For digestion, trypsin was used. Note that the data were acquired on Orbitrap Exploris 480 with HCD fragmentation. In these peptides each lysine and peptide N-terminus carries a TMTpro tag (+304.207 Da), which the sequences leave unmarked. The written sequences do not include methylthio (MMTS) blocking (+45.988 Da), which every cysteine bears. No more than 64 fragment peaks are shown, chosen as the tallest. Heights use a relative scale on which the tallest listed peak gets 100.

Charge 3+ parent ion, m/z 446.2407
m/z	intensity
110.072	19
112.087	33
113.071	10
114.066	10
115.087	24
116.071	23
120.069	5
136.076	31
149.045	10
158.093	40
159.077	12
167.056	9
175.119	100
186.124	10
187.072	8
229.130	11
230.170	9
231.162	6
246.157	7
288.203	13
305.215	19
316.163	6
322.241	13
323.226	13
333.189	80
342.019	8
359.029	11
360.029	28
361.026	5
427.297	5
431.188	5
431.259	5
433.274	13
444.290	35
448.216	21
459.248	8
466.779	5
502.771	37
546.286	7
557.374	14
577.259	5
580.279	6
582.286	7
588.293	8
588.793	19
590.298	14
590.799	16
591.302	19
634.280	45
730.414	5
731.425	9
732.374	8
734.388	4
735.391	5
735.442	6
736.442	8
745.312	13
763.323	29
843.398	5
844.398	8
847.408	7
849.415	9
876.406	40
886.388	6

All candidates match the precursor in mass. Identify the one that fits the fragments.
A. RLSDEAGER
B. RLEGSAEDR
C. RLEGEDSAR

C fits best. Totals of matched b and y ions: 4 for A, 6 for B and 11 for C.

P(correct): 99%
Fragment annotation: immonium R-NH3 = 112.087, y1-NH3 = 158.093, SA internal = 159.077, y1 = 175.119, EG internal = 187.072, y2-NH3 = 229.130, b1 2+ = 231.162, y2 = 246.157, intact tag = 305.215, y3-NH3 = 316.163, y3 = 333.189, y4-NH3 = 431.188, y4 = 448.216, b6 2+ = 502.771, b7 2+ = 546.286, b2-NH3 = 557.374, y5 = 577.259, y6 = 634.280, y7-H2O = 745.312, y7 = 763.323, y8 = 876.406